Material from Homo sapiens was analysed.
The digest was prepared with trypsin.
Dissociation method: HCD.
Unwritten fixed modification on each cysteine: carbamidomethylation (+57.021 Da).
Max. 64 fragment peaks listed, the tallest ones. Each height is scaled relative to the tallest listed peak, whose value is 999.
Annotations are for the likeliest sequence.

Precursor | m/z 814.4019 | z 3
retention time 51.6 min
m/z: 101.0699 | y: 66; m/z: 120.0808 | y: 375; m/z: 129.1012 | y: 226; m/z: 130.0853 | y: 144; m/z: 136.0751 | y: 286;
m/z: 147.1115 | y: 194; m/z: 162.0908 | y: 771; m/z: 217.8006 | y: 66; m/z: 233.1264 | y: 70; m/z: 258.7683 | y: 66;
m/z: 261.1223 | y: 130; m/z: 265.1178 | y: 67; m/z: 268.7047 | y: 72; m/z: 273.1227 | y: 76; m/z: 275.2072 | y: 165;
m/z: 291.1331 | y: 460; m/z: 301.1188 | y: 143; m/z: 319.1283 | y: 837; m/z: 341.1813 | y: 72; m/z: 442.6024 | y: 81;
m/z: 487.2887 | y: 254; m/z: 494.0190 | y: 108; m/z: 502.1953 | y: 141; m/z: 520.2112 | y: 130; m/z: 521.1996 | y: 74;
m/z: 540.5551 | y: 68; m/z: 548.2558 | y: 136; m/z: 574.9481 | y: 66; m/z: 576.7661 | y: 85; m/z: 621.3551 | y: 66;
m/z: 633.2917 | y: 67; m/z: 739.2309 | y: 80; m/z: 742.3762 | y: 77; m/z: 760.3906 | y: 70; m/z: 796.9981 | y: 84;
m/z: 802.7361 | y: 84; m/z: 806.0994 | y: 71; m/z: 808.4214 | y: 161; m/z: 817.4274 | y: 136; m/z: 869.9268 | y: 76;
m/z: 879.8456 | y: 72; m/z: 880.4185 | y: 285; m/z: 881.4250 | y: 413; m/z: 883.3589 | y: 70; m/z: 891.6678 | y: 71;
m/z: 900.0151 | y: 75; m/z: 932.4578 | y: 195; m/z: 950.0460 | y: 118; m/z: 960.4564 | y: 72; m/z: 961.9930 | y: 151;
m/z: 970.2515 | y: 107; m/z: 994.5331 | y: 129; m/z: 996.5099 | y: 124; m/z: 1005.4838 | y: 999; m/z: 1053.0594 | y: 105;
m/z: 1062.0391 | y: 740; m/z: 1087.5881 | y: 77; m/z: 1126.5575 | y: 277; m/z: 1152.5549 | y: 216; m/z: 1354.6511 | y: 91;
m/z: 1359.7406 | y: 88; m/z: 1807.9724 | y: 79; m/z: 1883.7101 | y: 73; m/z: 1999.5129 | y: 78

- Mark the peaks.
  147.1115 y1 +K, 275.2072 y2 +K, 487.2887 y4 +PD, 548.2558 y9(2+), 576.7661 y10(2+) +G, 869.9268 y15(2+), 961.9930 y17(2+) +AI, 1005.4838 y18(2+) +S, 1062.0391 y19(2+) +I, 1126.5575 y20(2+) +E, 319.1283 b2 +[Acetyl]-FE, 1087.5881 b9, 129.1012 y1-H2O, 130.0853 y1-NH3, 301.1188 b2-H2O, 162.0908 a1, 291.1331 a2, 341.1813 int. PDK, 101.0699 imm(Q), 120.0808 imm(F), 136.0751 imm(Y)

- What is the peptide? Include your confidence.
    [Acetyl]-FEISAIRDLTTGYDDSQPDKK [99%]